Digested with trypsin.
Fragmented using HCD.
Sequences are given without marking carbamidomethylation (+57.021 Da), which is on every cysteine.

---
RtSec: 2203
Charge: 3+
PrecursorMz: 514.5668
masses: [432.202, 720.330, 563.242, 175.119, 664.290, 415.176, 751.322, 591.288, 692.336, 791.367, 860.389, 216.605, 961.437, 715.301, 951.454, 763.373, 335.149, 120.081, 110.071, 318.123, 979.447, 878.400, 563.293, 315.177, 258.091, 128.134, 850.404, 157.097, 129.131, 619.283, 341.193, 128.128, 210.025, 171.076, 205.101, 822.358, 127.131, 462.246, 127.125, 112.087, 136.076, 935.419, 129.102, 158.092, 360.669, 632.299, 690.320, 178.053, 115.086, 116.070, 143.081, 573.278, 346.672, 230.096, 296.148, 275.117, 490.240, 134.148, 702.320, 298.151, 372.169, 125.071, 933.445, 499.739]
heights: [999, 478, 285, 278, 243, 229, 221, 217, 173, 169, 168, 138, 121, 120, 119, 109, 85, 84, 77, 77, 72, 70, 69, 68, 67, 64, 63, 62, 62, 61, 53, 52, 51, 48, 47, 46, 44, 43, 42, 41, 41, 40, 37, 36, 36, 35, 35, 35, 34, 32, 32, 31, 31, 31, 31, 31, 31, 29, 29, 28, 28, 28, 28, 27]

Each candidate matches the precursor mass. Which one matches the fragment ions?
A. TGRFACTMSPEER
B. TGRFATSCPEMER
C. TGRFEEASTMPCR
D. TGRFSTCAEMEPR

Answer: C
The b and y ion matches total 4 for A, 4 for B, 18 for C and 4 for D.

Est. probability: 99%
Assigned peaks:
y1+: 175.119
y2+: 335.149
y3+: 432.202
y3++: 216.605
y4+: 563.242
y5+: 664.290
y6+: 751.322
y7+: 822.358
b3+: 315.177
b3++: 158.092
b4+: 462.246
b5+: 591.288
b5++: 296.148
b6+: 720.330
b6++: 360.669
b7+: 791.367
b8+: 878.400
b9+: 979.447
y2-NH3+: 318.123
y3-NH3+: 415.176
b3-NH3+: 298.151
b5-H2O+: 573.278
b6-H2O+: 702.320
b8-H2O+: 860.389
b9-H2O+: 961.437
a5+: 563.293
a6+: 692.336
a7+: 763.373
a8+: 850.404
a9+: 951.454
int PC-CO: 230.096
int PC: 258.091
int GRFE: 490.240
immonium R-NH3: 112.087
immonium F: 120.081